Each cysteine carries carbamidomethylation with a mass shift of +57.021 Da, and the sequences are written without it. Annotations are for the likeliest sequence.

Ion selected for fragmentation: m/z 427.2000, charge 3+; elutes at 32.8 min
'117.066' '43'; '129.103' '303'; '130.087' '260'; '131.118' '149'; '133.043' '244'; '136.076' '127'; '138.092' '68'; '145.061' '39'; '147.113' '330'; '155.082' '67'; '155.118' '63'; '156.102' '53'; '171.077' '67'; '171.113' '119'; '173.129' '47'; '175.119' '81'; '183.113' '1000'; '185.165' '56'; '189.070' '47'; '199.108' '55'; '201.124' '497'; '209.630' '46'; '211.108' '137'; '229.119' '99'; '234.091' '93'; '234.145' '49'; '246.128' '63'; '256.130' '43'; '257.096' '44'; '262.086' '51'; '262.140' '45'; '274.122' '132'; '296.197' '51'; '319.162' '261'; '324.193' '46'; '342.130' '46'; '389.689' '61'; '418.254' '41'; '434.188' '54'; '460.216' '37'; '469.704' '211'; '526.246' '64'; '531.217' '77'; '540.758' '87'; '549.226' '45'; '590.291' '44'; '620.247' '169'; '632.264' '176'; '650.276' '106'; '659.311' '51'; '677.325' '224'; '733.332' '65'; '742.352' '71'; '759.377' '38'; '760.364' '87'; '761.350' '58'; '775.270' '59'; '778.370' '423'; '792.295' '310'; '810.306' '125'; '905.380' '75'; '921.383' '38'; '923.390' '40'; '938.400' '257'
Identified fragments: 129.103 y1-H2O; 130.087 y1-NH3; 133.043 immonium C(cam); 147.113 y1; 201.124 a2; 211.108 b2-H2O; 229.119 b2; 234.091 CT-CO internal; 246.128 IC-CO internal; 262.086 CT internal; 262.140 y2; 274.122 IC internal; 319.162 y3; 324.193 b3-H2O; 389.689 y7^2+; 434.188 y4; 460.216 TSRD internal; 469.704 y8^2+; 526.246 y9^2+; 590.291 y5; 659.311 y6-H2O; 677.325 y6; 760.364 y7-H2O; 761.350 y7-NH3; 778.370 y7; 921.383 y8-NH3; 938.400 y8
Proposed peptides:
- EVICTSRDGDK (probable)
Chemical formula: C50H86N16O21S; Precursor mass error: -7.2 ppm; Explained intensity: 52%; Protein match: U6 snRNA-associated Sm-like protein LSm4 (LSM4, Q9Y4Z0); Protein positions: 42-52; Neutral mass: 1278.578 Da

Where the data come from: The sample originates from Homo sapiens. Sample details: strain: HEK293T; material: cells; method: Q Exactive, data-dependent MS/MS. Digestion of the proteins employed trypsin. Fragmentation type: HCD.